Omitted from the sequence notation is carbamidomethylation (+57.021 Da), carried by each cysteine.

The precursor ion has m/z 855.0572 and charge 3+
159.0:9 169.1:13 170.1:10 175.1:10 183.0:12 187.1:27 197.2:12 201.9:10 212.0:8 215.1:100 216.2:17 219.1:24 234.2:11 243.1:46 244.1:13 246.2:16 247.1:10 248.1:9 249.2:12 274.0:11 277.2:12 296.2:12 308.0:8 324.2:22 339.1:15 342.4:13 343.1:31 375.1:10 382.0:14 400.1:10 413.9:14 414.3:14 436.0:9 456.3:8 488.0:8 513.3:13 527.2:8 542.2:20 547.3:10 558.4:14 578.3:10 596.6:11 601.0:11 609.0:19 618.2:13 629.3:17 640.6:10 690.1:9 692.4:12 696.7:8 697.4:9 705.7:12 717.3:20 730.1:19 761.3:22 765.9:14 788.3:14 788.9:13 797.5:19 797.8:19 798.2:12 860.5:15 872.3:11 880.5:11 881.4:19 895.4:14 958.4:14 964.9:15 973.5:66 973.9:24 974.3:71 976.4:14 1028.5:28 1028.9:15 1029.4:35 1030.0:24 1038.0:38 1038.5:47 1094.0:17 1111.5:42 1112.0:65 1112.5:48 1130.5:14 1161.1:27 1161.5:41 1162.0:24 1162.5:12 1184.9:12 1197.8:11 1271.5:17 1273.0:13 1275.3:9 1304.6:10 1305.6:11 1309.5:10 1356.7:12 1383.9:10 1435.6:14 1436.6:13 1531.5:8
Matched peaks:
* 246.2 = y_2
* 343.1 = y_3
* 414.3 = y_4
* 542.2 = y_5
* 1028.5 = y_9
* 1271.5 = y_11
* 880.5 = y_15 2+
* 973.5 = y_17 2+
* 1038.5 = y_18 2+
* 1112.0 = y_19 2+
* 1161.5 = y_20 2+
* 243.1 = b_2
* 618.2 = b_5
* 324.2 = b_3-H2O
* 881.4 = b_15-H2O 2+
* 215.1 = a_2
Assignment: EIVFEGEDDEENEDEIEKAPVK - 0.99
Mods: none | Chemical formula: C109H167N25O46 | Share of listed intensity explained: 30% | Observed mass: 2562.150 Da | Order not fixed by the main ion series: E1-I2, G6-E7, D8-E11, N12-E13, D14-E17, V21-K22

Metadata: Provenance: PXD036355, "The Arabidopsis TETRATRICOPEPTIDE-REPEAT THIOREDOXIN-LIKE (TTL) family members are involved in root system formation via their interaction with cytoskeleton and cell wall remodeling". The sample was taken from Arabidopsis thaliana. The sample: material: seedlings (2-week-old); extract: anti-GFP immunoprecipitate. Cleavage enzyme: trypsin. The measurements were made on Orbitrap Fusion. Fragment tolerance: 0.5 m/z.